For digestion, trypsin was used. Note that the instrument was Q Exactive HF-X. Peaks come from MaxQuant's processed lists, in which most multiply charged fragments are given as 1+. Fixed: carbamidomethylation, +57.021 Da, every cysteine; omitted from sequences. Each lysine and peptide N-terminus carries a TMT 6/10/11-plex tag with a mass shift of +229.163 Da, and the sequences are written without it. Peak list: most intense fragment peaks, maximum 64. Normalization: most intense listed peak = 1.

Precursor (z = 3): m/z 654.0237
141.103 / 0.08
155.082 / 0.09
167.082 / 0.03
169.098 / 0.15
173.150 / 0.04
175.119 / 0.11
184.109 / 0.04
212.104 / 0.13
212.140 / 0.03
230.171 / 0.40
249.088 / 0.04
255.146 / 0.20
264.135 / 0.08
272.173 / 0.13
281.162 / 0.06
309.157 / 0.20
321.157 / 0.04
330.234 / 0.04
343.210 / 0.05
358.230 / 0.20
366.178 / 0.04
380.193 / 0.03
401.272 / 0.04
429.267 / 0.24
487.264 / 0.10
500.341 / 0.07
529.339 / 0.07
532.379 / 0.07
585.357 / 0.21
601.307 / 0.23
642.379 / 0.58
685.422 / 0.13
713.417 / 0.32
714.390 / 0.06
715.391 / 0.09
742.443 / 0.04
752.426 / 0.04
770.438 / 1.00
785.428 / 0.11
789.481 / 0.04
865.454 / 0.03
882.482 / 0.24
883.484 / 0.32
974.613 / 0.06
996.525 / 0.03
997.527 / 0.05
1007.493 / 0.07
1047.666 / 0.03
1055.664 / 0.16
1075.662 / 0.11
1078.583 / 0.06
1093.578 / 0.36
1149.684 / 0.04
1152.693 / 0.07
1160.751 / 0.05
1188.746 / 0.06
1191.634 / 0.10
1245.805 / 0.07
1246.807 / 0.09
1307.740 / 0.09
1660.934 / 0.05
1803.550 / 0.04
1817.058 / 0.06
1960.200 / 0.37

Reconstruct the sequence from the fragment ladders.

The precursor appears at m/z 654.0237 with charge 3+; its neutral mass is 1959.049 Da.

y series from the C-terminal end, starting value H2O + H+ (19.018):
y1 175.119: +156.101 = R
y2 272.173: +97.054 = P
y3 343.210: +71.037 = A
y5 487.264: +144.054 = a gap, perhaps G + S
y6 601.307: +114.043 = N
y7 714.390: +113.083 = L/I
y8 785.428: +71.038 = A
y9 882.482: +97.054 = P
y10 996.525: +114.043 = N
y11 1093.578: +97.053 = P
Taking the last y ion from MH+ leaves 866.48 = an unassigned stretch

For the b series, read from the N-terminus and start from a proton (1.007):
b1 358.230: +357.223 = Q with the terminal +229.16
b2 429.267: +71.037 = A
b? 585.357: +156.090 = a gap, perhaps R, or G + V
b? 642.379: +57.022 = G
b? 713.417: +71.038 = A
b? 770.438: +57.021 = G
b? 1078.583: +308.145 = an unassigned stretch

From b 770.438, y 1093.578 and the neutral mass: 97.05 = P

Partial sequence: QA{156.090}GAGPPNPALN{144.054}APR. I and L are not distinguished.

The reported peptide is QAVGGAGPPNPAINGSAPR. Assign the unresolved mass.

The gap of 156.090 is VG, calculated 156.090.
The gap of 144.054 is GS, calculated 144.053.
Calculated mass 1959.049 Da; observed 1959.049 Da.

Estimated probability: 99%
Matched peaks: 141.103 (internal PA-CO) | 155.082 (internal GP) | 169.098 (internal PA) | 175.119 (y1) | 184.109 (internal PN-CO) | 212.104 (internal PN) | 230.171 (whole tag) | 255.146 (y2-NH3) | 272.173 (y2) | 309.157 (internal PPN) | 330.234 (a1) | 343.210 (y3) | 358.230 (b1) | 366.178 (internal GPPN) | 380.193 (internal PNPA) | 401.272 (a2) | 429.267 (b2) | 487.264 (y5) | 500.341 (a3) | 585.357 (b4) | 601.307 (y6) | 642.379 (b5) | 685.422 (a6) | 713.417 (b6) | 714.390 (y7) | 742.443 (a7) | 752.426 (b7-H2O) | 770.438 (b7) | 785.428 (y8) | 865.454 (y9-NH3) | 882.482 (y9) | 996.525 (y10) | 1078.583 (b10) | 1093.578 (y11)